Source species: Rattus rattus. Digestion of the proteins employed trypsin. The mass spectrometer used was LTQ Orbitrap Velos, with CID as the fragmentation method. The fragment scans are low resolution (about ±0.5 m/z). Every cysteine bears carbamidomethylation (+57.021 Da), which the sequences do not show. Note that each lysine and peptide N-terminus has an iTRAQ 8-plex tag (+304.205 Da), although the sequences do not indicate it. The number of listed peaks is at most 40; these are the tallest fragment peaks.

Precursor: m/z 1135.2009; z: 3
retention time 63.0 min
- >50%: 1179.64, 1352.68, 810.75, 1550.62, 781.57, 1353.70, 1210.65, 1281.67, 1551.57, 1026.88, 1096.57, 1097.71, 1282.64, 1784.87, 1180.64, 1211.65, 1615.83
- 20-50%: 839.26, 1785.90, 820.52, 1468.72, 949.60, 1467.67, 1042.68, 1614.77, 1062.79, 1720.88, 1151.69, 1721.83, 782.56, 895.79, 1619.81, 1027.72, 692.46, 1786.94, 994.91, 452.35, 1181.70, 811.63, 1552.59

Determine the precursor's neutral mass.
Take the m/z, subtract 1.00728, multiply what remains by 3, and you get 3402.581 Da.

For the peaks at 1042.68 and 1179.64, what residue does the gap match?
Observed 136.96, residue mass 137.06, matched to histidine (H).

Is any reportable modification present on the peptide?
Yes. To report: oxidation on M14.

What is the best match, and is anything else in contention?
  FTLDCTHPVEDGIM(ox)DAANFEQFLQER, 0.99

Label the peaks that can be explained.
692.46 [y5]; 820.52 [y6]; 949.60 [y7]; 1096.57 [y8]; 1210.65 [y9]; 1281.67 [y10]; 1352.68 [y11]; 1467.67 [y12]; 1614.77 [y13]; 1784.87 [y15]; 452.35 [b1]; 781.57 [b4]; 1042.68 [b6]; 1179.64 [b7]; 1619.81 [b11]; 810.75 [b11(2+)]; 839.26 [b12(2+)]; 895.79 [b13(2+)]; 1026.88 [b15(2+)]; 1550.62 [b24(2+)]; 1151.69 [a7]; 782.56 [b4 13C]; 1180.64 [b7 13C]; 1211.65 [y9 13C]; 1282.64 [y10 13C]; 1353.70 [y11 13C]; 1785.90 [y15 13C]

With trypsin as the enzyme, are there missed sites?
There are none.